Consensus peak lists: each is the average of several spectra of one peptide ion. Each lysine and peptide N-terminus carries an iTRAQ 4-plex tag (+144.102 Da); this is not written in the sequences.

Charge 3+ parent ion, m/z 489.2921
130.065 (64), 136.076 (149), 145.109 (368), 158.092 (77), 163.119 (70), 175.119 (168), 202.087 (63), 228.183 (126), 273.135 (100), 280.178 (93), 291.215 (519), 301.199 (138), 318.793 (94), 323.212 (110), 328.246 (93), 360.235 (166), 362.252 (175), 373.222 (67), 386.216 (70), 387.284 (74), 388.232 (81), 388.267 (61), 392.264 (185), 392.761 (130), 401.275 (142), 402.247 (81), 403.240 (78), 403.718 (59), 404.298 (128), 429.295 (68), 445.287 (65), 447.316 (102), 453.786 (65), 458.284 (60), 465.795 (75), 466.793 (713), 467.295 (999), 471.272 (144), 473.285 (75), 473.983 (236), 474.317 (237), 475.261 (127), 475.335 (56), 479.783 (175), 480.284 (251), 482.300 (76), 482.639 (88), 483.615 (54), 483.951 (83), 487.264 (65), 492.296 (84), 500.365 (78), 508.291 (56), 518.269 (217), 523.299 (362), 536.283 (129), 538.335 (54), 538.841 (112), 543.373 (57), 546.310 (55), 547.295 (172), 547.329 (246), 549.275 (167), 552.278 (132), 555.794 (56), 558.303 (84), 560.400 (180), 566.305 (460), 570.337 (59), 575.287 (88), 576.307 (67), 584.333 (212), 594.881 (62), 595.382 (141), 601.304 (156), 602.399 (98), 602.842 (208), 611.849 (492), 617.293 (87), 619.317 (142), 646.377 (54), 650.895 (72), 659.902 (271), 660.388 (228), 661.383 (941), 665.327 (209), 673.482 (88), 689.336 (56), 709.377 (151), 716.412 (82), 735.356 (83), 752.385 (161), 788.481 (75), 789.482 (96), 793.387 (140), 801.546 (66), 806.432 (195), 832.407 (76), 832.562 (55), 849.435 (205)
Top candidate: VEYEQIIKR [99%]
Molecular formula: C61[13C]6H112N16[15N]2O18; Monoisotopic mass: 1464.8544 Da; Bond coverage: 8 of 8; Residues the ladder does not order: none
Peak labels: 611.849 y8++ | 145.109 whole tag | 547.329 y7++ | 518.269 b3-H2O+ | 665.327 b4+ | 602.842 y8-H2O++ | 560.400 y3+ | 175.119 y1+ | 136.076 imm(Y) | 401.275 y5++ | 793.387 b5+ | 392.761 y5-NH3++ | 536.283 b3+ | 447.316 y2+ | 673.482 y4+ | 483.951 parent-NH3+++ isotope | 158.092 y1-NH3+ | 465.795 y6++ | 373.222 b2+ | 801.546 y5+ | 543.373 y3-NH3+ | 508.291 a3+ | 646.377 b8++ | 483.615 parent-NH3+++

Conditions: In terms of species, the sample is from Plasmodium falciparum. Fragmentation type: HCD.